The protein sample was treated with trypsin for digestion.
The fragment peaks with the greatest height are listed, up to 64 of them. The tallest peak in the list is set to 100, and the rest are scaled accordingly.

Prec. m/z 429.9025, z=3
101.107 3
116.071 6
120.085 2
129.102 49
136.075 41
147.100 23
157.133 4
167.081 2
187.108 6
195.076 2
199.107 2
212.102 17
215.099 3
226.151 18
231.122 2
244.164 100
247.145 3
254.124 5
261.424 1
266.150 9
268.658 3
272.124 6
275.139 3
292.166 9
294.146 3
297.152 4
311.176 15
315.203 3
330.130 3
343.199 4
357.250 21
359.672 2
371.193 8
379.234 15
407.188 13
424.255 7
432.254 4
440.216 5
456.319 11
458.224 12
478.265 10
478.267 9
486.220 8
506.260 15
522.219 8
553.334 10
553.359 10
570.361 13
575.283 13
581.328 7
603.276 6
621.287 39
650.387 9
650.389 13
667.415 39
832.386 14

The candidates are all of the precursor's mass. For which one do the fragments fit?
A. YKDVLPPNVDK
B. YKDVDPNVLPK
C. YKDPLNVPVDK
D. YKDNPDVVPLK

Option: B; peptide: YKDVDPNVLPK.

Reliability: 0.99
Peak annotations: Imm-K (101.107); y1-H2O (129.102); Imm-Y (136.075); PN internal (212.102); y2 (244.164); b2-NH3 (275.139); b2 (292.166); DVD internal (330.130); KDV internal (343.199); y3 (357.250); b6^2+ (359.672); b3 (407.188); PNVL internal (424.255); y8-H2O^2+ (432.254); y4 (456.319); KDVD internal (458.224); a4 (478.265); b4 (506.260); y5-NH3 (553.334); y5 (570.361); b5-H2O (603.276); b5 (621.287); y6-NH3 (650.387); y6 (667.415); b7 (832.386)